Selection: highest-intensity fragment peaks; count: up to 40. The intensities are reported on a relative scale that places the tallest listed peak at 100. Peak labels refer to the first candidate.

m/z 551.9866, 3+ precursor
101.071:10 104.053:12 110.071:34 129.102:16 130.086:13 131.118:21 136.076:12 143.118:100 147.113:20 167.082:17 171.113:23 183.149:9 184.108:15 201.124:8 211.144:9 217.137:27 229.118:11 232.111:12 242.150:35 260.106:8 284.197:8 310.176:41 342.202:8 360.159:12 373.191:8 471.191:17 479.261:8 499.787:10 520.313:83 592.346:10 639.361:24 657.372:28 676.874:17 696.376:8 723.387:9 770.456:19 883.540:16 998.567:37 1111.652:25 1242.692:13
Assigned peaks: 147.113 [y1]; 310.176 [y2]; 520.313 [y4]; 657.372 [y5]; 770.456 [y6]; 883.540 [y7]; 998.567 [y8]; 499.787 [y8 2+]; 1111.652 [y9]; 1242.692 [y10]; 171.113 [b2]; 284.197 [b3]; 129.102 [y1-H2O]; 130.086 [y1-NH3]; 676.874 [y11-H2O 2+]; 143.118 [a2]; 183.149 [int. PI-CO]; 201.124 [int. LD-CO]; 211.144 [int. PI]; 229.118 [int. LD]; 232.111 [int. QM-CO]; 242.150 [int. IQ]; 260.106 [int. QM]; 342.202 [int. LDL]; 360.159 [int. MLD]; 373.191 [int. IQM]; 479.261 [int. DLLH]; 101.071 [Q immonium]; 104.053 [M immonium]; 110.071 [H immonium]; 136.076 [Y immonium]
Call: GLIQMLDLLHPIYK
Probability: 99%
Molecular formula: C78H128N18O19S
Monoisotopic mass: 1652.9324 Da
Cleavages seen: 11 of 13
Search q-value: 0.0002
Measured neutral mass: 1652.938 Da
Order not shown by the fragments: G1-L2, P11-I12

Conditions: Digest: trypsin. Fragmented by HCD.